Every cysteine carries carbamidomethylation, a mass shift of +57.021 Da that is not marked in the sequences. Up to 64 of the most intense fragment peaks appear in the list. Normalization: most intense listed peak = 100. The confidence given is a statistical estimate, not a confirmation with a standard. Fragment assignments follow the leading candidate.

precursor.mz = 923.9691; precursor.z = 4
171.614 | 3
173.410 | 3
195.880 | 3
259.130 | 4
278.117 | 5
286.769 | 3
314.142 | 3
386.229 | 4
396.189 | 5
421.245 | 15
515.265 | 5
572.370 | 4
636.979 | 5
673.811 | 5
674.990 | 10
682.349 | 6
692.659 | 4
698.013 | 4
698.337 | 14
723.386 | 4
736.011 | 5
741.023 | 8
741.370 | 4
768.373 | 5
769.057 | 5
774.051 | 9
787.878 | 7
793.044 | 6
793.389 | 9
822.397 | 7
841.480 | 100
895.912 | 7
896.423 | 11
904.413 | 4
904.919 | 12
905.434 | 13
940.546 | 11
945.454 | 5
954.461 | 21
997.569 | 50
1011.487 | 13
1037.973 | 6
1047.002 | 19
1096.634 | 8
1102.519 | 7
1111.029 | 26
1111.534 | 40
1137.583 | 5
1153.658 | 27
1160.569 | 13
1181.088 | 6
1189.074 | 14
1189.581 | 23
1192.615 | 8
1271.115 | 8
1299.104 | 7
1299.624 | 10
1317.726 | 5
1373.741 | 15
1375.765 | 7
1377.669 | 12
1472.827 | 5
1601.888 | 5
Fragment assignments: 572.37 y6, 841.48 y9 +PGD, 421.25 y9^2, 940.55 y10 +V, 997.57 y11 +G, 1096.63 y12 +V, 1153.66 y13 +G, 1373.74 y15 +GY, 1472.83 y16 +V, 787.88 b14^2, 904.92 b16^2 +SF, 954.46 b17^2 +V, 1011.49 b18^2 +N, 1047.00 b19^2 +A, 698.34 b19^3, 1111.03 b20^2 +Q, 741.02 b20^3, 1160.57 b21^2 +V, 774.05 b21^3, 1189.07 b22^2 +G, 793.04 b22^3, 1299.10 b24^2 +YG, 1111.53 b10-CH4SO, 822.40 b15-H2O^2, 895.91 b16-H2O^2, 896.42 b16-NH3^2, 945.45 b17-H2O^2, 1102.52 b20-NH3^2, 1189.58 b22^2 M+1
Candidate: EVYPM[Oxidation]AHPHPVNSVSFVNAQVGYGVGVPGDAGALLK
P(correct): 0.90
Formula: C167H254N44O49S | Calculated mass: 3691.8457 Da | Backbone bonds with an ion: 14 of 35 | Source protein: Ycf48-like protein (hcf1363, A0A0D8FRF0) | Organism: Ferrimicrobium acidiphilum | Precursor neutral mass: 3691.847 Da | Stretches of unproven order: E1-V14, S15-F16, P28-D30, A31-K36

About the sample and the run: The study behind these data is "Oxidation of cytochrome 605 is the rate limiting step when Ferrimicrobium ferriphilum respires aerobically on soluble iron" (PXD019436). Source organism: Ferrimicrobium acidiphilum DSM 19497. The sample: strain: DSM 19497; material: cells. Enzymatic digestion was performed using trypsin. Acquired on Orbitrap Fusion with HCD.